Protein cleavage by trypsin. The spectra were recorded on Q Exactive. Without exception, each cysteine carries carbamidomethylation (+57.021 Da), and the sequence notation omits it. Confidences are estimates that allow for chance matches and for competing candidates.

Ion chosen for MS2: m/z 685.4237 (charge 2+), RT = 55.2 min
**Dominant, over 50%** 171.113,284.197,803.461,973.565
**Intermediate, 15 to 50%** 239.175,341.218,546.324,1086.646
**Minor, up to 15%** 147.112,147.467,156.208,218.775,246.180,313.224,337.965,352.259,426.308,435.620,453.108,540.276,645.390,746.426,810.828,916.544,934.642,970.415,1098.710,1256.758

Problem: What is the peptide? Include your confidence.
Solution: IGLLGLGTVGSGVVK, probability 99%

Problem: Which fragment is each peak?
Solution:
m/z 147.11: y1
m/z 171.11: b2
m/z 246.18: y2
m/z 284.20: b3
m/z 341.22: GLLG internal
m/z 546.32: y6
m/z 645.39: y7
m/z 746.43: y8
m/z 803.46: y9
m/z 916.54: y10
m/z 973.57: y11
m/z 1086.65: y12
m/z 1256.76: y14

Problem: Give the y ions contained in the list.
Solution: y1, y2, y6, y7, y8, y9, y10, y11, y12 and y14.

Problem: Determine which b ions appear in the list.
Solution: b2 and b3.